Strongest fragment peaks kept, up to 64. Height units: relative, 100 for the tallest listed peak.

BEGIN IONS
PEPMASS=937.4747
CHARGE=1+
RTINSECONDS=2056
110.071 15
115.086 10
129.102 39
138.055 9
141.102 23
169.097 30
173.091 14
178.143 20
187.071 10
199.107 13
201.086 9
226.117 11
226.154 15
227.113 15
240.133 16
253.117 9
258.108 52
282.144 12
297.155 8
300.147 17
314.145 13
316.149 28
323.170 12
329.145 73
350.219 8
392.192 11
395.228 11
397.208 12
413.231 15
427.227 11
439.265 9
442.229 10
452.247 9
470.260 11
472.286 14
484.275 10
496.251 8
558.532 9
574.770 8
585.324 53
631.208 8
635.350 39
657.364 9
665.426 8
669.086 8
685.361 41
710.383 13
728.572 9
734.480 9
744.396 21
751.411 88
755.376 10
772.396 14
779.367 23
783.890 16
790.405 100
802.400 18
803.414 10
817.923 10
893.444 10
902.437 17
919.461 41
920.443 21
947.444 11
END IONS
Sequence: GEAAISRSF
Est. probability: 99%
Modified residues: none
Formula: C40H64N12O14
Calculated monoisotopic mass: 936.4665 Da
Source protein: PDZ and LIM domain protein 2 (PDLIM2, Q96JY6)
Neutral mass: 936.467 Da
Residues the ladder does not order: G1-E2, S6-R7
Ions assigned: 187.07 b2+; 253.12 y2+; 258.11 b3+; 329.15 b4+; 442.23 b5+; 496.25 y4+; 657.36 a7+; 685.36 b7+; 744.40 a8+; 751.41 y7+; 772.40 b8+; 919.46 precursor-H2O+; 920.44 precursor-NH3+

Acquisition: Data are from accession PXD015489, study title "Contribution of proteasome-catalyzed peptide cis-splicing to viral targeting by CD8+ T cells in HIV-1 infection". The sample under study is from Homo sapiens. The study asks whether proteasome-catalyzed peptide cis-splicing generates HLA class I-bound HIV-1 epitopes on infected cells. HLA-I peptides were immunoprecipitated from HIV-1-infected and uninfected human cell lines (C8166 T cells and CD4.221 single HLA allele transfectants) and sequenced de novo by LC-MS/MS to find spliced viral peptides. Conditions of this sample: strain: C8166; material: T cell line cells; treatment: uninfected; extract: HLA class I-bound peptides (W6/32 immunoprecipitation). Data were acquired on peptides that had not been treated with a protease. Instrument: Orbitrap Fusion Lumos.